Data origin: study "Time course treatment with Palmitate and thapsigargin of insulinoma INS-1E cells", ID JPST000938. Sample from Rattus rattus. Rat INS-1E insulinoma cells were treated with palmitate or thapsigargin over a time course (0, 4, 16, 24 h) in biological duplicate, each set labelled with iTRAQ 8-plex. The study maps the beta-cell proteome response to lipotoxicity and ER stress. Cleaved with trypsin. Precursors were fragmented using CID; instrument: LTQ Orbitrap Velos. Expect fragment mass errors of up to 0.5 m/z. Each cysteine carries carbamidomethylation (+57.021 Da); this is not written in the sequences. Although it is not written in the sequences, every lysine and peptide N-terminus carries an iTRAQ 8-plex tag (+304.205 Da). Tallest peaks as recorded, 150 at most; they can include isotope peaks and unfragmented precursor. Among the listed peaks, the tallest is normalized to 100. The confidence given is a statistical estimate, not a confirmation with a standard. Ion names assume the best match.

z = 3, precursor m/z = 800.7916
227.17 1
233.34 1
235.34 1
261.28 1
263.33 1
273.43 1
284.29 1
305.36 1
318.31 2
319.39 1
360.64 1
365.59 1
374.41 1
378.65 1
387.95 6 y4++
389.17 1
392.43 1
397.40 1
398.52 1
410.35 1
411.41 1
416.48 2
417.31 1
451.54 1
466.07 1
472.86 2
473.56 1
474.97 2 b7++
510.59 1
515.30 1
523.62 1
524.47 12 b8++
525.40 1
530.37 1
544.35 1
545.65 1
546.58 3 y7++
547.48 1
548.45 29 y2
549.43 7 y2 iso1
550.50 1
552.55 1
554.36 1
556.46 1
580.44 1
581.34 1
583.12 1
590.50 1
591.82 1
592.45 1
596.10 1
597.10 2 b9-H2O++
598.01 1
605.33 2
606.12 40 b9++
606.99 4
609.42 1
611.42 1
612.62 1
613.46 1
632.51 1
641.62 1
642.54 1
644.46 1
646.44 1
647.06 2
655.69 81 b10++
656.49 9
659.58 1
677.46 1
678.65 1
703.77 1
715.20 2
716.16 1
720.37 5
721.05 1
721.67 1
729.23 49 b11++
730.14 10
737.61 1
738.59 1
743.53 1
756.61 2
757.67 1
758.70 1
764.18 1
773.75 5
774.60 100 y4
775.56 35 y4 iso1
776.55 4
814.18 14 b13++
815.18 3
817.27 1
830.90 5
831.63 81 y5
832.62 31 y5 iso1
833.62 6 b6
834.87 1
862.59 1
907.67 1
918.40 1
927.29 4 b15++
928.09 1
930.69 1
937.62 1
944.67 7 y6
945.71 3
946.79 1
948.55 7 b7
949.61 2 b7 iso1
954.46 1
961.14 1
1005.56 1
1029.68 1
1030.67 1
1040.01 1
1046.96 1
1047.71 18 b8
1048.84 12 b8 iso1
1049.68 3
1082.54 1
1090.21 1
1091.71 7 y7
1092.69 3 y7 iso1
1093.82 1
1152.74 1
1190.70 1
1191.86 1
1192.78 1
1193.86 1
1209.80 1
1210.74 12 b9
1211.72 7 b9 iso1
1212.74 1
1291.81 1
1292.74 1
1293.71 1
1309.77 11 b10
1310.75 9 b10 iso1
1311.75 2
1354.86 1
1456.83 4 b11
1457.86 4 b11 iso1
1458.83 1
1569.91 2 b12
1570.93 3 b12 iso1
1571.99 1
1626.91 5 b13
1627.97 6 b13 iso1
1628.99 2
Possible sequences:
#1 STGGILDVYVFLGPEPK 0.99
Molecular formula: C98[13C]14H178N24[15N]2O31; Intensity explained: 83%; Precursor neutral mass: 2399.353 Da; Stretches of unproven order: S1-L6, P14-E15, P16-K17